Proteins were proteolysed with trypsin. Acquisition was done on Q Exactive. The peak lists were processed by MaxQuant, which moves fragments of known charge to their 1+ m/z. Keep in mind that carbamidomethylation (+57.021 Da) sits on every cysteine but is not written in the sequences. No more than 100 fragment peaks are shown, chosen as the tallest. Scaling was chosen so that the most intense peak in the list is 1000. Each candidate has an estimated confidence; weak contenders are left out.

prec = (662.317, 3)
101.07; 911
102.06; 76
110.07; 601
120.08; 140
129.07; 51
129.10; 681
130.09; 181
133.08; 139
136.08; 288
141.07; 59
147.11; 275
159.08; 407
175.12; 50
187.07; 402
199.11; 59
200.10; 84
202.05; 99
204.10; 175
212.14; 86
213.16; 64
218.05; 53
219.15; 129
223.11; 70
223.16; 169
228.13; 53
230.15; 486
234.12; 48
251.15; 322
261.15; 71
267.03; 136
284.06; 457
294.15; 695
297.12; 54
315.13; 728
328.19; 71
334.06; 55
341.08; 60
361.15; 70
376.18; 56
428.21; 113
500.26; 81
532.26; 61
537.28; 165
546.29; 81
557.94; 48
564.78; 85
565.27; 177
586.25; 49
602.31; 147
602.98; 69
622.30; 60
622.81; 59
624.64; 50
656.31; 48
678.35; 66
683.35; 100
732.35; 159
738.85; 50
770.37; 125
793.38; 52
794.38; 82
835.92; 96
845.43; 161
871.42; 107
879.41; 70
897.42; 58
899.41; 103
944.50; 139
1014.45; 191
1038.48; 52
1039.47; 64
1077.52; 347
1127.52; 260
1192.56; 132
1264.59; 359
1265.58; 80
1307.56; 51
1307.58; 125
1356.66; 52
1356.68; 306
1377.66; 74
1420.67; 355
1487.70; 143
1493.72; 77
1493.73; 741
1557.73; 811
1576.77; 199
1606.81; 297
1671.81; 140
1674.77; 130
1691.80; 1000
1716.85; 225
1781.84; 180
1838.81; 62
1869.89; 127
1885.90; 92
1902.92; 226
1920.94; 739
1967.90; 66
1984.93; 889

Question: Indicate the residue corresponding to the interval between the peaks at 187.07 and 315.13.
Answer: The spacing comes out at 128.06. That corresponds to glutamine (Q), residue mass 128.06.

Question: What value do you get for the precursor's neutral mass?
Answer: The calculation (m/z − 1.00728) × 3 returns 1983.929 Da.

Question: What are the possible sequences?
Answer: DAQLHLDEAIRGQEDM[+15.9949]K
Probability correct: 0.99

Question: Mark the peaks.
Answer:
1691.80,b15
101.07,imm Q
1984.93,precursor
1557.73,y13
1493.73,y13-CH4SO
315.13,b3
294.15,y2
129.10,y1-H2O
110.07,imm H
230.15,y2-CH4SO
159.08,a2
187.07,b2
1420.67,y12
1356.68,y12-CH4SO
1606.81,y14-CH4SO
147.11,y1
1576.77,b14
130.09,y1-NH3
1781.84,y15-NH3
565.27,b5
537.28,a5
1192.56,y10
1674.77,b15-NH3
1869.89,y16
1307.58,y11
770.37,y13-H2O++
428.21,b4
835.92,y14++
500.26,y9-CH4SO++
102.06,imm E
678.35,b6
1838.81,b16
532.26,y9++
297.12,b3-H2O
793.38,b7
656.31,precursor-H2O+++

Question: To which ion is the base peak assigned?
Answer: Identity of m/z 1691.80: b15 - the first 15 residues (DAQLHLDEAIRGQED), charge 1+.

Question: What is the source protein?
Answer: Myosin heavy chain, fast skeletal muscle-like (LOC100537594, A0AC58IFB1), residues 1655 to 1671; number of other genes with the same peptide: 1.